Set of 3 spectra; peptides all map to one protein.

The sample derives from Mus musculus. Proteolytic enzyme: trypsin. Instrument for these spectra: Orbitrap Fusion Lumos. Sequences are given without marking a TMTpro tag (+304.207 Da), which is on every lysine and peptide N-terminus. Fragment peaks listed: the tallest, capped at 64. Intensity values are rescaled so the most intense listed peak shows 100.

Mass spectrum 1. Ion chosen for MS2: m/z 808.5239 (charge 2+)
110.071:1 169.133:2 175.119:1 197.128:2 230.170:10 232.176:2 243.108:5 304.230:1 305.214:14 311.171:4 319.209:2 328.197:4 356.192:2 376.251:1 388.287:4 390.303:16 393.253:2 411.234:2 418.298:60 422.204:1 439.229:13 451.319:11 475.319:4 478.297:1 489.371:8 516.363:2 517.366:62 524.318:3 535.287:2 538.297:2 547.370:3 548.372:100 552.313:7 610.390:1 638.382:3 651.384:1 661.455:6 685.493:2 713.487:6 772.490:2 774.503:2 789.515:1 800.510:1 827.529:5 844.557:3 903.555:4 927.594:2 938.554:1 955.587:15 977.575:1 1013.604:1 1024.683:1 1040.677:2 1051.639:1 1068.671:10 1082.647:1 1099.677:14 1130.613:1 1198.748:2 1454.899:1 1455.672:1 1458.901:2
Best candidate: LVPVNQIPK, 99%
Peak annotations: 548.372 y2; 517.366 b2; 418.298 b1; 390.303 a1; 955.587 b6; 305.214 intact tag; 1099.677 y7; 439.229 int. PVNQ; 451.319 y1; 1068.671 b7; 489.371 a2; 552.313 int. PVNQI; 661.455 y3; 713.487 b4; 827.529 b5; 243.108 int. NQ; 311.171 int. PVN; 903.555 y5; 927.594 a6; 197.128 int. VP; 1040.677 a7; 169.133 int. VP-CO; 772.490 y4-NH3; 356.192 int. NQI; 685.493 a4; 1198.748 y8; 1082.647 y7-NH3; 789.515 y4; 938.554 b6-NH3; 1051.639 b7-NH3

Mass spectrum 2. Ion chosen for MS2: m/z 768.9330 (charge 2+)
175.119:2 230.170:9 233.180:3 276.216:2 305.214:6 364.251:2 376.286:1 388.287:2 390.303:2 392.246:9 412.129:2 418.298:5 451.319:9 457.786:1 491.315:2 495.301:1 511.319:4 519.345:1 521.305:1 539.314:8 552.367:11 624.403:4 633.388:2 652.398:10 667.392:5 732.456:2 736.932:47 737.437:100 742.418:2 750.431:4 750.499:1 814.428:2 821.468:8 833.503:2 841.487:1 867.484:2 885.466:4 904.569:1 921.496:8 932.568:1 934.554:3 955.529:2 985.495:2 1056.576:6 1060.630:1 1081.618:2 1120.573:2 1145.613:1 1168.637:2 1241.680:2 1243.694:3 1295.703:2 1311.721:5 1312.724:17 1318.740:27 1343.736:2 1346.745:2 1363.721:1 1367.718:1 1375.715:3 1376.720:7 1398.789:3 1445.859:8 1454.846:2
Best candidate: SFIAM(ox)DTK, 99%
Peak annotations: 736.932 p-CH4SO++; 552.367 y2; 652.398 b3; 392.246 b1; 451.319 y1; 539.314 b2; 821.468 y5-CH4SO; 921.496 b6-CH4SO; 305.214 intact tag; 667.392 y3; 624.403 a3; 750.431 y4-CH4SO; 511.319 a2; 885.466 y5; 934.554 y6-CH4SO; 985.495 b6; 1081.618 y7-CH4SO; 364.251 a1; 814.428 y4; 521.305 b2-H2O; 1145.613 y7

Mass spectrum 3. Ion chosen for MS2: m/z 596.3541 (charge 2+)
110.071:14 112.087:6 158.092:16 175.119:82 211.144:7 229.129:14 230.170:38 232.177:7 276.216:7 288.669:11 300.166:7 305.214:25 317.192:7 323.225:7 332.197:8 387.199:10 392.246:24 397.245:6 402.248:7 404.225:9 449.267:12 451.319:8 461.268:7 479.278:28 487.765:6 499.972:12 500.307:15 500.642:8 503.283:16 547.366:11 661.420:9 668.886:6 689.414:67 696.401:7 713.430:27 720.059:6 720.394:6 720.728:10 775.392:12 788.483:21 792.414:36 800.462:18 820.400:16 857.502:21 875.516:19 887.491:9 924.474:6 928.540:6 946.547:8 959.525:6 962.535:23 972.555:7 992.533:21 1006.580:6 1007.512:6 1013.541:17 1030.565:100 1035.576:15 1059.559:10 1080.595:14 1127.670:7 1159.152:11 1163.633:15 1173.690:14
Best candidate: SSPLVSAAR, 99%
Peak annotations: 175.119 y1; 689.414 b4; 479.278 b2; 713.430 y7; 305.214 intact tag; 392.246 b1; 788.483 b5; 857.502 b6-H2O; 875.516 b6; 800.462 y8; 158.092 y1-NH3; 229.129 y2-NH3; 387.199 y4-NH3; 404.225 y4; 661.420 a4; 946.547 b7; 317.192 y3; 696.401 y7-NH3; 300.166 y3-NH3; 461.268 b2-H2O; 928.540 b7-H2O; 112.087 immonium R-NH3; 397.245 int. SPLV

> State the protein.
von Willebrand factor A domain-containing protein 8 (Vwa8, Q8CC88).